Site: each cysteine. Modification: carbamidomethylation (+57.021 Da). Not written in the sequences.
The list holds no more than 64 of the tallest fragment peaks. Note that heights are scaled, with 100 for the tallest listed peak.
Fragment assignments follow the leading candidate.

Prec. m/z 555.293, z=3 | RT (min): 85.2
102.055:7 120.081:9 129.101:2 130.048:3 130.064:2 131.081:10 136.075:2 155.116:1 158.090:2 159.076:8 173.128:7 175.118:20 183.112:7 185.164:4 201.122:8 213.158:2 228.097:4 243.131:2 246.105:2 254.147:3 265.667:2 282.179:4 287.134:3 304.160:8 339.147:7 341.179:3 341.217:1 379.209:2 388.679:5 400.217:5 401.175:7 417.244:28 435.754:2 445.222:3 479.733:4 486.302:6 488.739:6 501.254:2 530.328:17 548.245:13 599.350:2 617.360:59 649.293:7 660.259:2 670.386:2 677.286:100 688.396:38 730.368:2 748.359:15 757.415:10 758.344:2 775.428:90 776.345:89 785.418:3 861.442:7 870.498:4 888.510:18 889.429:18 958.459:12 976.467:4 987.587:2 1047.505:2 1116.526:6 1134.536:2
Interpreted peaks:
677.286	b5
775.428	y7
776.345	b6
617.360	y5
688.396	y6
417.244	y3
175.118	y1
888.510	y8
889.429	b7
530.328	y4
748.359	a6
548.245	b4
958.459	b8-H2O
757.415	y7-H2O
131.081	int. SA-CO
120.081	immonium F
159.076	int. SA
304.160	y2
201.122	int. LS
861.442	a7
173.128	int. LS-CO
401.175	b3
649.293	a5
102.055	immonium E
339.147	b5(2+)
183.112	int. LS-H2O
1116.526	b10-H2O
488.739	b8(2+)
400.217	y3-NH3
388.679	b6(2+)
479.733	b8-H2O(2+)
870.498	y8-H2O
976.467	b8
185.164	int. VL-CO
228.097	int. SAS-H2O
287.134	y2-NH3
445.222	b7(2+)
670.386	y6-H2O
758.344	b6-H2O
213.158	int. VL
243.131	int. LE
379.209	y7-H2O(2+)
987.587	y9
158.090	y1-NH3
599.350	y5-H2O
246.105	int. SAS
1134.536	b10
1047.505	b9
660.259	b5-NH3
265.667	y4(2+)
435.754	y8-H2O(2+)
Rank 1: RDEFEVLSASILER
Probability correct: 0.99
Modifications: none
Formula: C72H118N20O25
Share of listed intensity explained: 95%
Bond coverage: 11 of 13
Protein: Uncharacterized protein (AXG93_209s1180, A0A176VHK3)
Position in protein: 300-313
Species: Marchantia polymorpha

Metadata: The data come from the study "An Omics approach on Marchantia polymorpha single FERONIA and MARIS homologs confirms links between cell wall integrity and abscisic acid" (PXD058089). Origin (species): Marchantia polymorpha. Sample details: run type: fraction series; material: thallus with rhizoids; pooled conditions: Tak-1, Tak-2, Mpfer-1, Mpmri-1; extract: strong cation exchange fractionation; fraction: SCX fraction 8. The peptides result from digestion with trypsin. Instrument: Q Exactive Plus; fragmentation: HCD.